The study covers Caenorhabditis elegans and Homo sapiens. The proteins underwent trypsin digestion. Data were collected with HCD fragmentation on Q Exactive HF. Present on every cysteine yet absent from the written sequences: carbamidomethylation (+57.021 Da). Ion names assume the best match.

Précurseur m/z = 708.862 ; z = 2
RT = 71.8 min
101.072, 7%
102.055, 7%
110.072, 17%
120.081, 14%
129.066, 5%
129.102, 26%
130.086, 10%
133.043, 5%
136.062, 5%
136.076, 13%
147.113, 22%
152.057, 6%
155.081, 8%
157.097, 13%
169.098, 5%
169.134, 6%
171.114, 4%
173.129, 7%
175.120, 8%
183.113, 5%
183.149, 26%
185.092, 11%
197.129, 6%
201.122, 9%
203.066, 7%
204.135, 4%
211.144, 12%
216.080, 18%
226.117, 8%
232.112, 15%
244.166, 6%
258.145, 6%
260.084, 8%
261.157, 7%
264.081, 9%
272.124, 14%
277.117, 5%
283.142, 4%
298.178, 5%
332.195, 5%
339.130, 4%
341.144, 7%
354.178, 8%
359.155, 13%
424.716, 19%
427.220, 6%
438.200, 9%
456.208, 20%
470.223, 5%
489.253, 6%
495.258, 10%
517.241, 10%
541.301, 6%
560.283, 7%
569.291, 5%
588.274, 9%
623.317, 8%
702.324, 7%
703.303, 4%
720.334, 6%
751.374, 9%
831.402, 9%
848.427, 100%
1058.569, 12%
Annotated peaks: 147.11 is y1, 261.16 is y2, 332.20 is y3, 495.26 is y4, 623.32 is y6, 751.37 is y8, 848.43 is y9, 424.72 is y9++, 1058.57 is y11, 157.10 is b2, 272.12 is b3, 359.16 is b4, 456.21 is b5, 569.29 is b6, 130.09 is y1-NH3, 831.40 is y9-NH3, 341.14 is b4-H2O, 438.20 is b5-H2O, 129.10 is a2, 541.30 is a6, 101.07 is internal-GA-CO, 129.07 is internal-GA, 155.08 is internal-PG, 183.15 is internal-PI-CO, 185.09 is internal-SP, 203.07 is internal-DS, 211.14 is internal-PI, 226.12 is internal-PGA, 283.14 is internal-PGAG, 298.18 is internal-SPI, 354.18 is internal-PGAGA, 517.24 is internal-PGAGAY, 136.08 is imm. Y
Peptide: VGDSPIPGAGAYANK
Confidence: 99%
Also possible: n/a
Mods: none; Formula: C62H97N17O21; Matched intensity: 66%; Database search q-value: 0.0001; Protein match: Putative N(4)-(beta-N-acetylglucosaminyl)-L-asparaginase (R04B3.2, Q21697); Protein positions: 241-255; Measured neutral mass: 1415.709 Da; Order taken from the database: V1-G2, G8-A9, G10-A11